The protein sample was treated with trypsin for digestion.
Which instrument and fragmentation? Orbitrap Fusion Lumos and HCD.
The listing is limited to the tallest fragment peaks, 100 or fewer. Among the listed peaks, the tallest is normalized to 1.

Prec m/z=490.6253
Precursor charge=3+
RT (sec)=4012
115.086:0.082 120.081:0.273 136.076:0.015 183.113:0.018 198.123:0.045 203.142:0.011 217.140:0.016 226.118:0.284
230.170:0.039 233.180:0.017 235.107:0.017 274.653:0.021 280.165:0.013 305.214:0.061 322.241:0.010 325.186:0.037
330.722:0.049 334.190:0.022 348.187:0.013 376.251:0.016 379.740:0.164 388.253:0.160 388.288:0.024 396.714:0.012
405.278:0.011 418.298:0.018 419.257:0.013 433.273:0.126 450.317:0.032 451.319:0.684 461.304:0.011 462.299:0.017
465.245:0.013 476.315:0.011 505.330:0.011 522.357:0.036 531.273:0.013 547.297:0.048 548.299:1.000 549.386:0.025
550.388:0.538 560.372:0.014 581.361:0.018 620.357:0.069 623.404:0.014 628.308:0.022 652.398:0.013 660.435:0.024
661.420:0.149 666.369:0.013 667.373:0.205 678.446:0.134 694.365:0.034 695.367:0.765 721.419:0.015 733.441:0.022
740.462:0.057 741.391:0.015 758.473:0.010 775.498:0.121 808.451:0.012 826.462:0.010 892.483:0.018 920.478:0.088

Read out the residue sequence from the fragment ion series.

In neutral form, the 3+ precursor at m/z 490.6253 has a mass of 1468.854 Da.

y ions, from the C-terminus, starting at water plus a proton (19.018):
y1 451.319: +432.301 = K(+304.21)
y2 550.388: +99.069 = V
y3 678.446: +128.058 = Q
y4 775.498: +97.052 = P
Mass difference, last y ion to MH+: 694.36 = an open gap

b series read N-terminus first; origin at a proton (1.007):
b1 433.273: +432.266 = Q with the terminal +304.21
b2 548.299: +115.026 = D
b3 695.367: +147.068 = F
b5 920.478: +225.111 = possibly P + Q
From the last b ion to the whole peptide (MH+ - H2O): 531.37 = possibly K(+304.21) + V

For the matched peptide, [TMTpro]-QDFPQVK[TMTpro], the calculated mass is 1468.854 Da.

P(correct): 0.99
Identified fragments: 451.32 y1 +K[TMTpro] | 550.39 y2 +V | 678.45 y3 +Q | 775.50 y4 +P | 388.25 y4++ | 433.27 b1 +[TMTpro]-Q | 548.30 b2 +D | 695.37 b3 +F | 920.48 b5 +PQ | 660.44 y3-H2O | 661.42 y3-NH3 | 758.47 y4-NH3 | 379.74 y4-NH3++ | 531.27 b2-NH3 | 405.28 a1 | 667.37 a3 | 892.48 a5 | 198.12 internal PQ-CO | 226.12 internal PQ | 325.19 internal PQV | 120.08 imm(F) | 305.21 intact tag